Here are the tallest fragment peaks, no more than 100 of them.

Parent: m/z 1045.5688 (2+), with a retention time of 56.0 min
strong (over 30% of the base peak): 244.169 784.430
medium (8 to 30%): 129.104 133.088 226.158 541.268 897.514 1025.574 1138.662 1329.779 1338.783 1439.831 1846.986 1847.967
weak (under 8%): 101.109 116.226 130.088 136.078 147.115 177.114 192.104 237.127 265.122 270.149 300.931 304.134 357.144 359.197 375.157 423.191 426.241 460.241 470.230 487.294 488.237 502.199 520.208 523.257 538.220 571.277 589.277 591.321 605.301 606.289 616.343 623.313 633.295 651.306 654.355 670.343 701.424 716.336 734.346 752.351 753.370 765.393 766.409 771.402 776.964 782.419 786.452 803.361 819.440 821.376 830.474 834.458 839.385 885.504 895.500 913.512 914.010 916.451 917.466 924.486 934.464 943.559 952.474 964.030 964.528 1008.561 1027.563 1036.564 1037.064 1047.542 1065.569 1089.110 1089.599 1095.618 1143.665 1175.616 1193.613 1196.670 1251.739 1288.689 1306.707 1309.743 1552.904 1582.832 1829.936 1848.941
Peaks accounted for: 147.115 is y1 +K, 244.169 is y2 +P, 359.197 is y3 +D, 487.294 is y4 +K, 616.343 is y5 +E, 784.430 is y7 +PA, 897.514 is y8 +L, 1025.574 is y9 +Q, 1138.662 is y10 +L, 1251.739 is y11 +I, 1338.783 is y12 +S, 1439.831 is y13 +T, 1552.904 is y14 +L, 776.964 is y14^2, 913.512 is y17^2 +GTD, 964.030 is y18^2 +T, 265.122 is b2 +YT, 423.191 is b4 +GT, 538.220 is b5 +D, 651.306 is b6 +L, 752.351 is b7 +T, 839.385 is b8 +S, 952.474 is b9 +I, 1065.569 is b10 +L, 1193.613 is b11 +Q, 1306.707 is b12 +L, 1846.986 is b17, 129.104 is y1-H2O, 130.088 is y1-NH3, 226.158 is y2-H2O, 670.343 is y6-NH3, 766.409 is y7-H2O, 1008.561 is y9-NH3, 304.134 is b3-H2O, 520.208 is b5-H2O, 633.295 is b6-H2O, 734.346 is b7-H2O, 821.376 is b8-H2O, 934.464 is b9-H2O, 1047.542 is b10-H2O, 1175.616 is b11-H2O, 1288.689 is b12-H2O, 1829.936 is b17-NH3, 237.127 is a2, 623.313 is a6, 1036.564 is prec-H2O^2, 1037.064 is prec-NH3^2, 375.157 is internal TGTD, 426.241 is internal PAEK, 470.230 is internal EKDP, 541.268 is internal PAEKD, 101.109 is Imm-K, 136.078 is Imm-Y, 914.010 is y17^2+i, 964.528 is y18^2+i
Candidate sequences:
#1 YTGTDLTSILQLPAEKDPK [confident, 99%]
Elemental formula: C93H152N22O32
Theoretical neutral mass: 2089.0943 Da
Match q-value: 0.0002
From protein: Osmoprotectant ABC transporter substrate-binding protein (RAK27_17100, A0AAW9JYI0)
Residues: 91-109
Neutral mass: 2089.123 Da
Residues whose order the peaks leave open: G3-T4, P13-A14

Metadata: Sample details: material: bacterial cells; medium: meat simulation medium; time: exponential growth phase. Protease: trypsin. Setup: Q Exactive HF-X, HCD.